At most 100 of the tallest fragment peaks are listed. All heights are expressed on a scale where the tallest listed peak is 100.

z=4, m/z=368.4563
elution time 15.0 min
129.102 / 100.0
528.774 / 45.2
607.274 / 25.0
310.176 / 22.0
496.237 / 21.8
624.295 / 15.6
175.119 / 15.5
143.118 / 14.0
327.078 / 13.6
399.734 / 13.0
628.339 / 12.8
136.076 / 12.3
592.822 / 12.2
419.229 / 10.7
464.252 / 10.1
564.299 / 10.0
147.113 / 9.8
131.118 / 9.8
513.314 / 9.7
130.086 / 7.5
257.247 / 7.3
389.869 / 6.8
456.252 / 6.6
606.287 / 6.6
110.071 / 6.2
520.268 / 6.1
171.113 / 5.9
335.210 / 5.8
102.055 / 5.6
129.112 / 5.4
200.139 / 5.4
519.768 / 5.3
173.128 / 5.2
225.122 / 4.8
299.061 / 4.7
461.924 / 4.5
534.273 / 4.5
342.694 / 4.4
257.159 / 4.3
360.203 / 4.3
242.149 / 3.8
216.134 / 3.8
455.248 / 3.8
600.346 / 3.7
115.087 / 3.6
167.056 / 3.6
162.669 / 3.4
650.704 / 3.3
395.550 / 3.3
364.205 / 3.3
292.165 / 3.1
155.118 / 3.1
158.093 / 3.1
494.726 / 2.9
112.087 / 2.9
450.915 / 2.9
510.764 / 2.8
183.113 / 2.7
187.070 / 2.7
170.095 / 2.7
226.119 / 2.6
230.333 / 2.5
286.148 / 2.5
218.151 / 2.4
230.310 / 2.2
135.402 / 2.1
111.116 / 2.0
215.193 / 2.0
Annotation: y1 +R at 175.119 | y4 +PQI at 513.314 | y4++ at 257.159 | y5++ +R at 335.210 | y6++ +E at 399.734 | y7++ +E at 464.252 | y8++ +E at 528.774 | y9++ +K at 592.822 | y9+++ at 395.550 | y10++ +A at 628.339 | y10+++ at 419.229 | y11+++ +K at 461.924 | b2 +SK at 216.134 | b6+++ at 225.122 | y1-NH3 at 158.093 | y7-H2O++ at 455.248 | y8-NH3++ at 520.268 | b9-NH3++ at 519.768 | Imm-E at 102.055 | Imm-R-NH3 at 112.087 | Imm-R at 129.112
Hits:
  SKAKEEERPQIR | 99%
Chemical formula: C61H107N21O21; Monoisotopic mass: 1469.7950 Da; Error: +0.7 ppm; Matched intensity: 32%; Cleavages seen: 9 of 11; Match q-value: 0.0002; Protein match: Unconventional myosin-Va (MYO5A, Q9Y4I1); Taxon: Homo sapiens; Measured neutral mass: 1469.796 Da

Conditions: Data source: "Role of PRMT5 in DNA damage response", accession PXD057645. The sample was prepared from Homo sapiens. Sample conditions: treatment: untreated. Proteins were digested with trypsin. The spectra come from Orbitrap Exploris 240, and fragmentation was by HCD.